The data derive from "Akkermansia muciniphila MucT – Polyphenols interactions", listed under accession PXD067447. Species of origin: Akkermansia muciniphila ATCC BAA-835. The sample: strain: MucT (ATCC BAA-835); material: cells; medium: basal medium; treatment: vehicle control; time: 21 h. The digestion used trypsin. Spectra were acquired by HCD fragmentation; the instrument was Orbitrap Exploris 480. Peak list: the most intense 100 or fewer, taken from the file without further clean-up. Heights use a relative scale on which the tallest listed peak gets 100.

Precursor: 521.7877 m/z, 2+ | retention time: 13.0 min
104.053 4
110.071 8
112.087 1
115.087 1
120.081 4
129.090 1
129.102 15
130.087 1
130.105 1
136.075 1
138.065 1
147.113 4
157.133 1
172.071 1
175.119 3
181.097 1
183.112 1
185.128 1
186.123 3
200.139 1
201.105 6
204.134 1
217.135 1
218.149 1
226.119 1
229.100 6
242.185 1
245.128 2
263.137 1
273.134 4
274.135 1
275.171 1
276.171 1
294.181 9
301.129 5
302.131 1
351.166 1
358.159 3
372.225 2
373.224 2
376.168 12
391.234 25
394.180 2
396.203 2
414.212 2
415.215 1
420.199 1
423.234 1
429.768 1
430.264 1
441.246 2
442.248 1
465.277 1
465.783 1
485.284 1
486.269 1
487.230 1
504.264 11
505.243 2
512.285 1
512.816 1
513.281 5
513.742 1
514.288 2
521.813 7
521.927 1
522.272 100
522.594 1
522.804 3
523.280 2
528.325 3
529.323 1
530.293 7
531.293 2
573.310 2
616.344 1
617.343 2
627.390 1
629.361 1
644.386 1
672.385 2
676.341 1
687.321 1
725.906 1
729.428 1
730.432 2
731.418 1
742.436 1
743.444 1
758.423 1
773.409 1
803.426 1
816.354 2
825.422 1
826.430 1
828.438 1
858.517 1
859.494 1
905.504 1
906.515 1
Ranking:
1) HYLVPGTGKA: 0.99
Calculated monoisotopic mass: 1041.5607 Da; Precursor mass error: +0.1 ppm; Intensity explained: 15%; Backbone bonds with an ion: 6 of 9; Protein: Multidrug export protein MepA (Amuc_1813, B2UN20); Position in protein: 452-461; Taxon: Akkermansia muciniphila; Neutral mass: 1041.561 Da; Residues whose order the peaks leave open: P5-T7, K9-A10
Peak labels: 110.071 = imm(H) | 136.075 = imm(Y) | 200.139 = y2-H2O | 218.149 = y2 | 273.134 = a2 | 274.135 = a2 M+1 | 275.171 = y3 | 301.129 = b2 | 302.131 = b2 M+1 | 396.203 = b3-H2O | 414.212 = b3 | 415.215 = b3 M+1 | 485.284 = a4 | 512.285 = y6-H2O | 513.281 = b4 | 514.288 = b4 M+1 | 530.293 = y6 | 531.293 = y6 M+1 | 629.361 = y7 | 742.436 = y8 | 743.444 = y8 M+1 | 825.422 = b8 | 826.430 = b8 M+1 | 905.504 = y9 | 906.515 = y9 M+1